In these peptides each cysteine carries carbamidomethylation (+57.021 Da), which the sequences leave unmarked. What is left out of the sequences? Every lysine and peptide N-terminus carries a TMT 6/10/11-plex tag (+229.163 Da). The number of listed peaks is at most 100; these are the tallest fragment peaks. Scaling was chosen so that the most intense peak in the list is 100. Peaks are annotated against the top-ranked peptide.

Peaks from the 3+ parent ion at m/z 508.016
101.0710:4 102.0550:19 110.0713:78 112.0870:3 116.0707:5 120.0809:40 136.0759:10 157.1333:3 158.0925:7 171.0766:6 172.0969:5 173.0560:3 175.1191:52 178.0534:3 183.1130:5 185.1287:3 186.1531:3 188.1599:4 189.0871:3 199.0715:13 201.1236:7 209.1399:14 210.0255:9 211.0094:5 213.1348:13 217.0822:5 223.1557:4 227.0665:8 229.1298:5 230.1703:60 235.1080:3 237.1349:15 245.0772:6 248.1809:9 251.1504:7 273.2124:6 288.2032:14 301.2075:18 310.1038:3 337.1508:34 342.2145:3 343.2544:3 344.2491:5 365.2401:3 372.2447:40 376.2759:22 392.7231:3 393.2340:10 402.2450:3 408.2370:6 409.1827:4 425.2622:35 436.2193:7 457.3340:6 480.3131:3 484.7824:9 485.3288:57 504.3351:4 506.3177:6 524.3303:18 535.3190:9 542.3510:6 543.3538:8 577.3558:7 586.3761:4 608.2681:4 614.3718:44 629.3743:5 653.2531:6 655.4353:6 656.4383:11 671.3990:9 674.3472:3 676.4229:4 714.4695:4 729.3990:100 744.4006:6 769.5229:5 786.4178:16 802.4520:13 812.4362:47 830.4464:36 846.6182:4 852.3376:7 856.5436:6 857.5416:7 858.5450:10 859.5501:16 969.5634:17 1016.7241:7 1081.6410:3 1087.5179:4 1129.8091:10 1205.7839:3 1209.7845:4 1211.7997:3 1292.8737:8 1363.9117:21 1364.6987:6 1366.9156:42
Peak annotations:
376.2759  y1+ +K
846.6182  y3+ +LK
1016.7241  y5+ +AV
1129.8091  y6+ +I
393.2340  b1+ +Y
506.3177  b2+ +I
577.3558  b3+ +A
676.4229  b4+ +V
365.2401  a1+
136.0759  imm(Y)
230.1703  whole tag
Peptide: YIAVLKK 0.90
Modified residues: only the fixed ones
Molecular formula: C65[13C]12H131N12[15N]3O15
Theoretical neutral mass: 1521.0263 Da
Backbone bonds with an ion: 5 of 6
Protein: ER membrane protein complex subunit 1 (EMC1, Q8N766)
Species: Homo sapiens
Precursor neutral mass: 1521.026 Da
Order taken from the database: L5-K6

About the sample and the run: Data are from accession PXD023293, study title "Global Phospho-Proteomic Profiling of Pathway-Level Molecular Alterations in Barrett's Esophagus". Origin (species): Homo sapiens. Proteins were proteolysed with trypsin. MS instrument: Q Exactive HF-X. These are deconvoluted peaks, so an ion of higher charge, the precursor included, can appear at its 1+ m/z.